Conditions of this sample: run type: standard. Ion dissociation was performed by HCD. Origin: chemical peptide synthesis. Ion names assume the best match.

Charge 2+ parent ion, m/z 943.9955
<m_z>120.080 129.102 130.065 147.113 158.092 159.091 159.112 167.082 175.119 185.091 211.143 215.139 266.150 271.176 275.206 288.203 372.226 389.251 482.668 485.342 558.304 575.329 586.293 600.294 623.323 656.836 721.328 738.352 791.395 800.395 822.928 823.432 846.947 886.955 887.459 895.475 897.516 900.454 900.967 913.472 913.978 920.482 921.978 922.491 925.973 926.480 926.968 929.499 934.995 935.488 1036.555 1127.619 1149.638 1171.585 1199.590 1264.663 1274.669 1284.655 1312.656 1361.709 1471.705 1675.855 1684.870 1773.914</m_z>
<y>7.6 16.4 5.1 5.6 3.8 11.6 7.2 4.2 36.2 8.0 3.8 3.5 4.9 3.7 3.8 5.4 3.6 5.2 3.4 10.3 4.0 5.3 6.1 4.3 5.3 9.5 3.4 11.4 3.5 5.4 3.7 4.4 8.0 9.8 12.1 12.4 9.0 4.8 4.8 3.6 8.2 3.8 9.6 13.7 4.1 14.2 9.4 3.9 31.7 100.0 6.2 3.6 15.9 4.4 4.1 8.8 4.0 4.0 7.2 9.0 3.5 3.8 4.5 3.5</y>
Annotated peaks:
175.12,y1
288.20,y2
389.25,y3
575.33,y4
1036.56,y8
1149.64,y9
1264.66,y10
846.95,y14^2
895.48,y15^2
623.32,b6
738.35,b7
1199.59,b11
600.29,b11^2
1312.66,b12
656.84,b12^2
800.40,b14^2
158.09,y1-17
271.18,y2-17
372.23,y3-17
558.30,y4-17
1675.86,y14-17
886.96,y15-17^2
721.33,b7-17
791.40,b14-18^2
1171.59,a11
935.00,p-18^2
935.49,p-17^2
215.14,internal-TI
120.08,immonium F
159.09,immonium W
887.46,y15-17^2 M+1
Sequence: PPGSQRDLNSFLWTIR (prob. 0.99)
Modified residues: none | Formula: C85H131N25O24 | Calculated mass: 1885.9799 Da | Explained intensity: 63% | Backbone bonds with an ion: 10 of 15